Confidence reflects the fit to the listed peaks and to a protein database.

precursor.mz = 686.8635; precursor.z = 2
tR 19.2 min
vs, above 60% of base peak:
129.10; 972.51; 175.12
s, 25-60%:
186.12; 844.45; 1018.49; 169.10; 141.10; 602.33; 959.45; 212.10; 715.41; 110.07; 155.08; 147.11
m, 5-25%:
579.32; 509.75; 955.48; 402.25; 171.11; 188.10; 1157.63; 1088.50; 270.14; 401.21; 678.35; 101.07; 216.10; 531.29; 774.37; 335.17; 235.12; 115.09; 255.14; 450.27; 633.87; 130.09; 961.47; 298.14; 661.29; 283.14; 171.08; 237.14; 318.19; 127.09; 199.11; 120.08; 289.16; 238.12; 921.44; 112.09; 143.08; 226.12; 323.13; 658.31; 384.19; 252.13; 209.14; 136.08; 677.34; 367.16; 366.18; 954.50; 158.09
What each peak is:
101.07 imm. Q
112.09 imm. R-NH3
158.09 y1-NH3+
175.12 y1+
188.10 a2+
216.10 b2+
289.16 y2+
384.19 b3-NH3+
401.21 b3+
531.29 y4+
579.32 y9++
602.33 y5+
658.31 b5+
678.35 prec-NH3++
715.41 y6+
844.45 y7+
954.50 y8-H2O+
955.48 y8-NH3+
972.51 y8+
1157.63 y9+
Proposed peptide: NTK(+57.02)QEIAEINR (confidence 0.90)
Formula: C56H97N19O21; Theoretical neutral mass: 1371.7106 Da; Precursor error: +1.3 ppm; Intensity explained: 36%; Neutral mass: 1371.712 Da

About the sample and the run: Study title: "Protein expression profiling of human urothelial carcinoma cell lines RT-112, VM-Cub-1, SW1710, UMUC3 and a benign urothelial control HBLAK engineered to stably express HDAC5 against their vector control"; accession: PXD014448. organism=Homo sapiens. Enzyme: trypsin. Fragmentation was carried out by HCD, with Q Exactive as the instrument.